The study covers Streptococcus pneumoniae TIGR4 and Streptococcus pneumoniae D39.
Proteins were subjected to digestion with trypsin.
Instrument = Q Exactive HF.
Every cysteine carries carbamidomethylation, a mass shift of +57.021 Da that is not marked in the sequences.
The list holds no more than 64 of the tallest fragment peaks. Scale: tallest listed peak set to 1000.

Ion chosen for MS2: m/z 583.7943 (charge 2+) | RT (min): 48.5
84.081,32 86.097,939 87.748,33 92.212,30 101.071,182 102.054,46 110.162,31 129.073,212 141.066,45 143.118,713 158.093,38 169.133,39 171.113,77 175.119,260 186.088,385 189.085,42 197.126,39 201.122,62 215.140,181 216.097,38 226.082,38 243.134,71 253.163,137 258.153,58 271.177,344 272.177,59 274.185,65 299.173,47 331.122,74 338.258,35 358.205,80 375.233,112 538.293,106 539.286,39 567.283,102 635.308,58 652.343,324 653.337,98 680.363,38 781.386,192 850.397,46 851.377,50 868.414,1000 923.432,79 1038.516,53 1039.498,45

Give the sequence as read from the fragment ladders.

The precursor m/z of 583.7943 at charge 2+ translates to a neutral mass of 1165.574 Da.

y series, reading in from the C-terminus, initial value water plus a proton (19.018):
y1 175.119: +156.101 = R
y2 274.185: +99.066 = V
y3 375.233: +101.048 = T
y4 538.293: +163.060 = Y
y5 652.343: +114.050 = N
y6 781.386: +129.043 = E
y7 868.414: +87.028 = S
y9 1038.516: +170.102 = perhaps A + V, or G + L/I (order unknown)
Delta mass, final y ion to intact peptide (MH+): 128.07 = perhaps Q, or A + G (order unknown)

Reading the b ions from the N-terminus, with a proton (1.007) as the start:
b? 186.088: +185.081 = perhaps A + N, or G + Q (order unknown)
b? 299.173: +113.085 = L/I

From b 186.088, y 1038.516 and the neutral mass: 57.02 = G

Together the steps give <gap 128.07>GLSENYTVR, with each open stretch written as its mass. Each L may be isoleucine.

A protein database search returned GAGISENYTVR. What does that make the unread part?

128.07 Da is GA, whose residues add up to 128.059.
Total: 1165.573 Da calculated, 1165.574 Da from the precursor.

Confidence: near certain
Peak assignments: imm(L/I) 86.097; a2 101.071; imm(E) 102.054; int. GI-CO 143.118; a3 158.093; int. GI 171.113; y1 175.119; b3 186.088; int. IS 201.122; a4 271.177; y2 274.185; b4 299.173; int. SEN 331.122; y3-NH3 358.205; y3 375.233; y4 538.293; y5-NH3 635.308; y5 652.343; y6 781.386; y7-H2O 850.397; y7-NH3 851.377; y7 868.414; y9 1038.516